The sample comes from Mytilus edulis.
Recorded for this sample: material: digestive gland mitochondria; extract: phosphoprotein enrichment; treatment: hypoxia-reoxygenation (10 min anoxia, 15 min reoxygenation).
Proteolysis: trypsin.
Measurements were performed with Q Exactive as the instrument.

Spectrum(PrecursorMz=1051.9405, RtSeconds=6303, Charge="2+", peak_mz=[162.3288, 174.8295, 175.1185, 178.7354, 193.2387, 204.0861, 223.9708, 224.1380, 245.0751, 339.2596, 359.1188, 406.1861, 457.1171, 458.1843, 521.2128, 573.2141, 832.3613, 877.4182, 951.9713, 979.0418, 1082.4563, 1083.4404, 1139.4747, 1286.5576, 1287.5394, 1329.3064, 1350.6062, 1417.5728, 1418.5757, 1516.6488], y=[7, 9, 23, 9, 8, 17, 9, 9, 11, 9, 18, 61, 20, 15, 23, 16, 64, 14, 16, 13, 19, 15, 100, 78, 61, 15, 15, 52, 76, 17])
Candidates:
1) IDNDEVMFGSYPVDDGC(+71.04)R (75%)
2) something else (25%)
Observed mass: 2101.866 Da
Interpreted peaks: 175.1185 (y1); 245.0751 (internal DE); 359.1188 (internal NDE); 406.1861 (y3); 458.1843 (b4); 521.2128 (y4); 832.3613 (y7); 1082.4563 (y9); 1139.4747 (y10); 1417.5728 (y12); 1418.5757 (y12 iso1); 1516.6488 (y13)